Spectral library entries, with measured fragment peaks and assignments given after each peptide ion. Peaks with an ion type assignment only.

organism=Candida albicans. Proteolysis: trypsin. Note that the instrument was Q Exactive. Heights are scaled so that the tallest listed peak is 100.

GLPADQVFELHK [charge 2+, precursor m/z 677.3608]
101.071; 7.5 <imm Q>
110.072; 22.2 <imm H>
120.081; 8.8 <imm F>
129.103; 19.8 <y1-H2O>
130.086; 6.5 <y1-NH3>
141.102; 19.4 <int PA-CO>
143.118; 25.0 <a2>
147.113; 9.8 <y1>
169.097; 18.7 <int PA>
171.113; 11.0 <b2>
244.093; 4.6 <int DQ>
251.151; 5.4 <int LH>
266.161; 8.0 <y2-H2O>
268.165; 3.5 <b3>
284.125; 15.4 <int PAD>
284.172; 12.5 <y2>
397.255; 8.5 <y3>
412.183; 15.0 <int PADQ>
511.249; 8.5 <int PADQV>
526.298; 8.9 <y4>
583.799; 5.2 <y10-NH3²⁺>
673.363; 20.9 <y5>
772.426; 10.0 <y6>
883.456; 7.5 <y7-NH3>
1015.521; 24.9 <y8>
1068.563; 9.1 <y9-H2O>
1086.542; 21.2 <y9>
1183.603; 100.0 <y10>
ID confidence: 99%

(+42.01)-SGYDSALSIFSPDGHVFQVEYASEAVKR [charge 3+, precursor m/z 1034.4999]
322.140; 11.2 <a3>
336.118; 19.6 <int GYD>
350.136; 16.1 <b3>
447.152; 12.8 <b4-H2O>
465.162; 14.4 <b4>
534.185; 27.1 <b5-H2O>
552.196; 23.7 <b5>
605.219; 52.6 <b6-H2O>
623.233; 18.9 <b6>
736.324; 10.2 <b7>
805.336; 9.8 <b8-H2O>
923.500; 25.3 <y8>
966.497; 29.2 <y17²⁺>
1001.500; 7.8 <y18-NH3²⁺>
1010.005; 7.5 <y18²⁺>
1052.530; 25.9 <y9>
1083.536; 18.7 <y19²⁺>
1151.604; 28.9 <y10>
1279.661; 14.0 <y11>
1426.728; 99.9 <y12>
1525.781; 18.7 <y13>
1657.780; 100.0 <b16-H2O>
1719.878; 18.4 <y15>
1931.957; 78.8 <y17>
2019.002; 56.4 <y18>
2279.127; 31.3 <y20>
2366.176; 99.6 <y21>
ID confidence: 99%